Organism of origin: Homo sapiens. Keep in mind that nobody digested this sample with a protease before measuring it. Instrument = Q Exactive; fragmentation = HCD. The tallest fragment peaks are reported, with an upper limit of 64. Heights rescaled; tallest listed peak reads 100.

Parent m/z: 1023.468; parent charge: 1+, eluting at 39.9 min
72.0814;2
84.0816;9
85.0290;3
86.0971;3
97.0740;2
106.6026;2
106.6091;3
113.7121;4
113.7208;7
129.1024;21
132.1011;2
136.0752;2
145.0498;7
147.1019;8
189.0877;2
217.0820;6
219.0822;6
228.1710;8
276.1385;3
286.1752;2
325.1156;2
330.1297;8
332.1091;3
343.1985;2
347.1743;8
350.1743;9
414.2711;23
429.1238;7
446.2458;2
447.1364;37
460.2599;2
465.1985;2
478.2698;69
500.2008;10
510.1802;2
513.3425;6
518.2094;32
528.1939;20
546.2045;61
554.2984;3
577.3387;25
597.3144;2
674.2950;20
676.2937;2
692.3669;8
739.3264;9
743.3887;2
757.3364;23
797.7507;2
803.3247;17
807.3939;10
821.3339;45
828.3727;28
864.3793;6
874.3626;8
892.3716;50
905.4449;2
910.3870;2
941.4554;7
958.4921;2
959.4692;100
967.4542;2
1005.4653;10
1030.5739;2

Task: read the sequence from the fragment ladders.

Precursor: m/z 1023.468; charge: 1+; neutral mass: 1022.461 Da.

Starting from water plus a proton (19.018), the y series reads from the C-terminus:
y1 132.1011: +113.0833 = L/I
y3 350.1743: +218.0732 = a gap (could be A + M(+15.99), or M + S, in either order)
y4 478.2698: +128.0955 = K
y5 577.3387: +99.0689 = V
y6 692.3669: +115.0282 = D
y7 807.3939: +115.0270 = D
Subtracting the last y ion from MH+: 216.07 = a gap (could be C + L/I, or D + T, or E + S, in either order)

b ladder, read from the N-terminal end, beginning with a proton (1.007):
b2 217.0820: +216.0747 = a gap (could be C + L/I, or D + T, or E + S, in either order)
b3 332.1091: +115.0271 = D
b4 447.1364: +115.0273 = D
b5 546.2045: +99.0681 = V
b6 674.2950: +128.0905 = K
b7 821.3339: +147.0389 = M(+15.99)
b8 892.3716: +71.0377 = A
Between the last b ion and the whole peptide (MH+ - H2O): 113.09 = L/I

From these steps alone: <gap 216.0747>DDVKM[+15.9949]AL. Each L may be isoleucine.

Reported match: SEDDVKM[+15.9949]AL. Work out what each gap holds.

216.0747 Da is SE, whose residues add up to 216.075.
Total: 1022.459 Da calculated, 1022.461 Da from the precursor.

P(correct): 99%
Fragment matches: 959.47 parent-CH4SO, 478.27 y4, 546.20 b5, 892.37 b8, 821.33 b7, 447.14 b4, 518.21 a5, 828.37 b8-CH4SO, 577.34 y5, 414.27 y4-CH4SO, 757.34 b7-CH4SO, 674.30 b6, 528.19 b5-H2O, 803.32 b7-H2O, 807.39 y7, 1005.47 parent-H2O, 350.17 y3, 84.08 Imm-K-NH3, 228.17 int(VK), 330.13 int(DDV), 874.36 b8-H2O, 347.17 int(KM[+15.9949]A), 692.37 y6, 429.12 b4-H2O, 513.34 y5-CH4SO, 864.38 a8, 219.08 int(M[+15.9949]A), 217.08 b2, 86.10 Imm-L/I, 276.14 int(KM[+15.9949]), 332.11 b3, 446.25 int(VKM[+15.9949]A), 460.26 y4-H2O, 743.39 y7-CH4SO, 72.08 Imm-V, 343.20 int(DVK), 286.18 y3-CH4SO, 189.09 a2, 132.10 y1